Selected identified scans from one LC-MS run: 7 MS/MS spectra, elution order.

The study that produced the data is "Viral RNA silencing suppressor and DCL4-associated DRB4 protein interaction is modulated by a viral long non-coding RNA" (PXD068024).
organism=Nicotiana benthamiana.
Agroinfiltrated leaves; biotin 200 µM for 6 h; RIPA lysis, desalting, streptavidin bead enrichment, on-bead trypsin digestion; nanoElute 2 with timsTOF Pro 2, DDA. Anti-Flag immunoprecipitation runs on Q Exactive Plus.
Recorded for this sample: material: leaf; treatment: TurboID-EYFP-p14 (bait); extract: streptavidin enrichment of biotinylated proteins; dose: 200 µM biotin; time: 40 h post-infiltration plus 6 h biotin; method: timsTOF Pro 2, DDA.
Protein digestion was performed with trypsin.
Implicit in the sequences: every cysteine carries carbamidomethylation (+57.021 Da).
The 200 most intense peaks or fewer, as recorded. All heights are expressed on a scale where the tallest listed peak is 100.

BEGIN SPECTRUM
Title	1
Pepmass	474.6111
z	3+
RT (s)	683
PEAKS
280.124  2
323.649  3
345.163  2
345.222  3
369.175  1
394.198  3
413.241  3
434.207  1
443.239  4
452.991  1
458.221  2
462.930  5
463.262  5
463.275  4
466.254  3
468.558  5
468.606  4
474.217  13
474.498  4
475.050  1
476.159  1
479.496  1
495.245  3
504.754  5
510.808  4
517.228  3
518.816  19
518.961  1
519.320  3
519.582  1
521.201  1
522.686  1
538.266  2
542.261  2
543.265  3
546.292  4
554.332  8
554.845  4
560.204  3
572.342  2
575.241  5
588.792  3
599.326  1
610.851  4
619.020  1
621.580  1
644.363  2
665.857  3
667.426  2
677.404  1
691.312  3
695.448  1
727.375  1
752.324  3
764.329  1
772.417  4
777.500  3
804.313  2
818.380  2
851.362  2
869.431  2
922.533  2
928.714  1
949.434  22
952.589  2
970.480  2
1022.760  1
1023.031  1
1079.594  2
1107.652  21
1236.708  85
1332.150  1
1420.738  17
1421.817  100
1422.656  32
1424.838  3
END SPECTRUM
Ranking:
1. GKEAPVERPILGR: 0.90
Calculated monoisotopic mass: 1420.8150 Da | Error: -2.5 ppm | Neutral mass: 1420.811 Da
Fragment matches:
* 345.22 = y3
* 369.18 = b4-NH3
* 468.61 = precursor-H2O^3
* 518.82 = y9^2
* 519.32 = y9^2+i
* 554.33 = y10^2
* 922.53 = y8-NH3
* 1107.65 = y10
* 1236.71 = y11
* 1421.82 = precursor

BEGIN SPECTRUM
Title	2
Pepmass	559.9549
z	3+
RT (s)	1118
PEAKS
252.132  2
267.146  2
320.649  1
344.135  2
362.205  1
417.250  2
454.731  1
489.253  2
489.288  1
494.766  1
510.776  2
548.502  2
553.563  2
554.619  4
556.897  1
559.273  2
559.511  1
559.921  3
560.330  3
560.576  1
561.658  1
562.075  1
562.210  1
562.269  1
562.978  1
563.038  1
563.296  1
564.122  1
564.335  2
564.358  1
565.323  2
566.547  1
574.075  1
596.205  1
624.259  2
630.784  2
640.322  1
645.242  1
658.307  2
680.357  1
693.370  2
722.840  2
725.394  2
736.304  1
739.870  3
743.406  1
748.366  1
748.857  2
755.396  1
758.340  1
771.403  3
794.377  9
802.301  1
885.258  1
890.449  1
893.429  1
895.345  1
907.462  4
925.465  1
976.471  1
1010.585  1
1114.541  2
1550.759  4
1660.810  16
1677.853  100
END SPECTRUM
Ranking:
1. KADQQSILDDFNKR: 0.90
Calculated monoisotopic mass: 1676.8482 Da | Error: -3.2 ppm | Neutral mass: 1676.843 Da
Fragment matches:
* 417.25 = y3
* 510.78 = y8^2
* 564.34 = y4
* 658.31 = b6
* 739.87 = y12^2
* 743.41 = a7
* 771.40 = b7
* 794.38 = y6
* 890.45 = y7-NH3
* 907.46 = y7
* 1114.54 = b10
* 1677.85 = precursor

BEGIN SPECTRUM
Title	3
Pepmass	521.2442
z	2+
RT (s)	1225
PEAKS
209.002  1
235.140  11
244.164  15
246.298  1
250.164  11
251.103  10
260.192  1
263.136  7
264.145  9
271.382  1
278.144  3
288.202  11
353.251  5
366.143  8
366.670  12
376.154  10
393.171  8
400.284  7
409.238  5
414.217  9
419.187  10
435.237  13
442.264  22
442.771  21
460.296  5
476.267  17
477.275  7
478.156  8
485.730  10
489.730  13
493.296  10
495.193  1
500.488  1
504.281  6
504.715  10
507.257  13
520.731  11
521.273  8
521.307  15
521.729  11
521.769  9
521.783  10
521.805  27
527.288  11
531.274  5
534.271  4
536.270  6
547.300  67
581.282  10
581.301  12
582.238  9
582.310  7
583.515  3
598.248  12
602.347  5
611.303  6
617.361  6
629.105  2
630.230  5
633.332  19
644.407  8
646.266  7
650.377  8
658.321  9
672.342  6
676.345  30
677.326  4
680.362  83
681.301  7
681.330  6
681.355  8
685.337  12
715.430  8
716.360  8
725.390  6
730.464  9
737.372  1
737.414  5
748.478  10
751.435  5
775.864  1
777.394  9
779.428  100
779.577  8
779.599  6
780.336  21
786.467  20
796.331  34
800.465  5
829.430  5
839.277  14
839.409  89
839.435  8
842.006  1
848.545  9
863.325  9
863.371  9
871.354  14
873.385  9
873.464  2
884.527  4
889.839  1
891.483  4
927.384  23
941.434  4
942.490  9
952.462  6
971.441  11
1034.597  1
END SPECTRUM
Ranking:
1. AMYEAMGLR: 0.99
Calculated monoisotopic mass: 1040.4783 Da | Error: -4.3 ppm | Neutral mass: 1040.474 Da
Fragment matches:
* 288.20 = y2
* 366.14 = b3
* 476.27 = y4
* 477.28 = y4+i
* 485.73 = y8^2
* 495.19 = b4
* 547.30 = y5
* 658.32 = y6-H2O
* 676.35 = y6
* 839.41 = y7

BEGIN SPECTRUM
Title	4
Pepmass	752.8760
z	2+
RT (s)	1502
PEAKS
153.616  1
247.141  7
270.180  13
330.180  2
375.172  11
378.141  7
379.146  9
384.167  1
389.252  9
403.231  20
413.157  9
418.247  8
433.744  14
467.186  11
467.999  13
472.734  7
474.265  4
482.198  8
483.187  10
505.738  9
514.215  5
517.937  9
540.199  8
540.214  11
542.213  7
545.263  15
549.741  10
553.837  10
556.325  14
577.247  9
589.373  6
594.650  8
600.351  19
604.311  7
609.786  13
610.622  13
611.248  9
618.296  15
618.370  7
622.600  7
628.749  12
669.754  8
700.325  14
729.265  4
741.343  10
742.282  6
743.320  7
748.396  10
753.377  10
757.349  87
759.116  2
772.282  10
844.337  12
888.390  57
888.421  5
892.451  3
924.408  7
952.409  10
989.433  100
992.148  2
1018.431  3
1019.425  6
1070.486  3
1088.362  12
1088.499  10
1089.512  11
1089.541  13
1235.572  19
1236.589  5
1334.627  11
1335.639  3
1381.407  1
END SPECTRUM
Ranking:
1. GLVFVTMGSHEEAK: 0.99
Calculated monoisotopic mass: 1503.7392 Da | Error: -1.1 ppm | Neutral mass: 1503.737 Da
Fragment matches:
* 247.14 = internal VF
* 270.18 = b3
* 413.16 = internal MGSH
* 467.19 = internal HEEA
* 609.79 = y11-NH3^2
* 618.30 = y11^2
* 700.33 = y6
* 748.40 = b7
* 757.35 = y7
* 888.39 = y8
* 892.45 = b9
* 989.43 = y9
* 1070.49 = y10-H2O
* 1088.50 = y10
* 1089.51 = y10+i
* 1235.57 = y11
* 1334.63 = y12
* 1335.64 = y12+i

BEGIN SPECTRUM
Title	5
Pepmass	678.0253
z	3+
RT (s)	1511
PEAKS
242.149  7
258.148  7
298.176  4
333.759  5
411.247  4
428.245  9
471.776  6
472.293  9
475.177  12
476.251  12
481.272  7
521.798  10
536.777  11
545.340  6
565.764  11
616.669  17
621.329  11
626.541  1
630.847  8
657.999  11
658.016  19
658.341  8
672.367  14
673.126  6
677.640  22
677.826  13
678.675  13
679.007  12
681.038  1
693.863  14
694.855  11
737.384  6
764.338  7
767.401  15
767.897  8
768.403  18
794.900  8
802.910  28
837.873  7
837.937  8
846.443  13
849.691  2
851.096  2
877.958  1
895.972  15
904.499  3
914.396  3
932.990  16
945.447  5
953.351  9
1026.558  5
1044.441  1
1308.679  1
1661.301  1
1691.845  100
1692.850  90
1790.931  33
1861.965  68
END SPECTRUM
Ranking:
1. AVAVSAFQSETPRPVMVSR: 0.90
Calculated monoisotopic mass: 2031.0571 Da | Error: -1.5 ppm | Neutral mass: 2031.054 Da
Fragment matches:
* 242.15 = b3
* 258.15 = internal AVS
* 428.25 = b5
* 481.27 = b6-H2O
* 521.80 = y9^2
* 621.33 = y11-NH3^2
* 693.86 = y12^2
* 767.40 = y13^2
* 767.90 = y13^2+i
* 802.91 = y14^2
* 846.44 = y15^2
* 895.97 = y16^2
* 1691.85 = y15
* 1692.85 = y15+i
* 1790.93 = y16
* 1861.97 = y17

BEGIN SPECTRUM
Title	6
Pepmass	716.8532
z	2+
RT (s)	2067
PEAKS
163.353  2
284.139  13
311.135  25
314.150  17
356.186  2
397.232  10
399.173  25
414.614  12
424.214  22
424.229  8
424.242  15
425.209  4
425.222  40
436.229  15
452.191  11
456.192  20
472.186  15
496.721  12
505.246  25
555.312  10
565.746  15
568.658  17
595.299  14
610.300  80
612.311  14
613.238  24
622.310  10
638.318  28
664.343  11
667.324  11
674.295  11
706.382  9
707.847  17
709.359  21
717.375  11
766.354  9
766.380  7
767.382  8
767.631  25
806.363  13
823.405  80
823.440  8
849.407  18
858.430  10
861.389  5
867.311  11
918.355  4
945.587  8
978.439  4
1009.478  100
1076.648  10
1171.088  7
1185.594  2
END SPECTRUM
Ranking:
1. [-17.0265]-QGAAIWGGATTFNR: 0.99
Calculated monoisotopic mass: 1431.6895 Da | Error: +1.6 ppm | Neutral mass: 1431.692 Da
Fragment matches:
* 311.14 = b4
* 424.21 = b5
* 436.23 = y3
* 505.25 = y9^2
* 610.30 = b6
* 638.32 = y5
* 667.32 = b7
* 707.85 = precursor-H2O^2
* 709.36 = y6
* 766.38 = y7
* 806.36 = y8-NH3
* 823.41 = y8
* 1009.48 = y9

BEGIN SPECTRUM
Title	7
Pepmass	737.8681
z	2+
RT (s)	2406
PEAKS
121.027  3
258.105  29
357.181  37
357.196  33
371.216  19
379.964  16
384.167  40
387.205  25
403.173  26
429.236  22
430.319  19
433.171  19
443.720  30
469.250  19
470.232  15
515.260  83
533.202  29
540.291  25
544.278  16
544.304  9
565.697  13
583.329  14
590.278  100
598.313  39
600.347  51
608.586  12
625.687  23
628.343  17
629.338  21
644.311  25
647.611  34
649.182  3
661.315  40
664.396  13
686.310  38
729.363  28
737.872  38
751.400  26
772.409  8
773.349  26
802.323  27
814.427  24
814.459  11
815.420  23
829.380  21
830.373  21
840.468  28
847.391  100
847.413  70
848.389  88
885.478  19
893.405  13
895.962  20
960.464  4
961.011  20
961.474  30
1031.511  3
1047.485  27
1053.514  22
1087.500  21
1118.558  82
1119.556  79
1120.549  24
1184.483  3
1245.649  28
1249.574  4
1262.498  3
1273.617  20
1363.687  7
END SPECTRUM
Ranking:
1. LGWASLWAGEEAGK: 0.90
Calculated monoisotopic mass: 1473.7252 Da | Error: -2.4 ppm | Neutral mass: 1473.722 Da
Fragment matches:
* 357.20 = b3
* 387.21 = internal SLW
* 515.26 = b5
* 590.28 = y6
* 600.35 = a6
* 628.34 = b6
* 644.31 = y12-NH3^2
* 661.32 = y7
* 729.36 = precursor-NH3^2
* 737.87 = precursor^2
* 814.43 = b7
* 829.38 = y8-H2O
* 830.37 = y8-NH3
* 847.39 = y8
* 848.39 = y8+i
* 885.48 = b8
* 960.46 = y9
* 1053.51 = b10-H2O
* 1118.56 = y11
* 1119.56 = y11+i